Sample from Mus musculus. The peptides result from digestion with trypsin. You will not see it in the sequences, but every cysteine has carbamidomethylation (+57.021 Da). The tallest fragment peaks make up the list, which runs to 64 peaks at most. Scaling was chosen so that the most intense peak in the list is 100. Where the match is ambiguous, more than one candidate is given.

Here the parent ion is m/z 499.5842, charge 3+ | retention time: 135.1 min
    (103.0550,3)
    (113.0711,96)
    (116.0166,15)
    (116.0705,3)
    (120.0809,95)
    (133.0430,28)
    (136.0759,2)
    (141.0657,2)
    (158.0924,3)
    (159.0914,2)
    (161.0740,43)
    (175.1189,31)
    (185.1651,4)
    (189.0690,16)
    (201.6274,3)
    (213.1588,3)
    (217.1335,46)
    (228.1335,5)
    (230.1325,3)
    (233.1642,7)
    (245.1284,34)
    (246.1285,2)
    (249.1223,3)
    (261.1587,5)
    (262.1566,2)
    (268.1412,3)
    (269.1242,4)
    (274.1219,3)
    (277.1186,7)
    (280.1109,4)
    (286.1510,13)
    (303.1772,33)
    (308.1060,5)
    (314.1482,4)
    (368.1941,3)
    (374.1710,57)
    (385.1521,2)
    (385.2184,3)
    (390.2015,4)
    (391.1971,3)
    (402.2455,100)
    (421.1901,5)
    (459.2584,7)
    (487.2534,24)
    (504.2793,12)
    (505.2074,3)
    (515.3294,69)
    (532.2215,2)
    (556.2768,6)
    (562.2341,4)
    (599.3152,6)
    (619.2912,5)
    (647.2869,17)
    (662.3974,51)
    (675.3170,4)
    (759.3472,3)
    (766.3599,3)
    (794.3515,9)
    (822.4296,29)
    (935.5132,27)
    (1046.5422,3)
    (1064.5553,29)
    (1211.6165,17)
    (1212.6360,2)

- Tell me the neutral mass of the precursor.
  Multiplying (m/z − 1.00728) by 3 gives a neutral mass of 1495.731 Da.

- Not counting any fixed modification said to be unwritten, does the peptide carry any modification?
  The answer is no.

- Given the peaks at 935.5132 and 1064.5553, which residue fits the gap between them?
  Subtraction gives 129.0421, which matches the residue mass of glutamate (E) (129.0426).

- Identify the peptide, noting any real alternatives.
  1. GMPFELCFLVQR, 99%

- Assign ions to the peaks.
  120.0809 -> F immonium, 133.0430 -> C(cam) immonium, 158.0924 -> y1-NH3, 161.0740 -> a2, 175.1189 -> y1, 185.1651 -> internal-LV-CO, 189.0690 -> b2, 201.6274 -> y3^2, 213.1588 -> internal-LV, 217.1335 -> internal-PF-CO, 228.1335 -> internal-VQ, 233.1642 -> internal-FL-CO, 245.1284 -> internal-PF, 246.1285 -> internal-LC-CO, 249.1223 -> internal-FE-CO, 261.1587 -> internal-FL, 274.1219 -> internal-LC, 277.1186 -> internal-FE, 280.1109 -> internal-CF-CO, 286.1510 -> y2-NH3, 303.1772 -> y2, 308.1060 -> internal-CF, 374.1710 -> internal-PFE, 385.2184 -> y3-NH3, 390.2015 -> internal-FEL, 402.2455 -> y3, 421.1901 -> internal-LCF, 487.2534 -> internal-PFEL, 505.2074 -> internal-MPFE, 515.3294 -> y4, 562.2341 -> b5, 647.2869 -> internal-PFELC, 662.3974 -> y5, 675.3170 -> b6, 794.3515 -> internal-PFELCF, 822.4296 -> y6, 935.5132 -> y7, 1046.5422 -> y8-H2O, 1064.5553 -> y8, 1211.6165 -> y9

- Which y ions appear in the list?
  y1, y2, y3, y4, y5, y6, y7, y8 and y9.

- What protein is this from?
  Galectin-9 (Lgals9, O08573), residues 95 to 106.

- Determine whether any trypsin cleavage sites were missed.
  No missed cleavages.

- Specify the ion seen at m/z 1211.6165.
  m/z 1211.6165 is due to y9, that is, the last 9 residues (FELCFLVQR), charge 1+.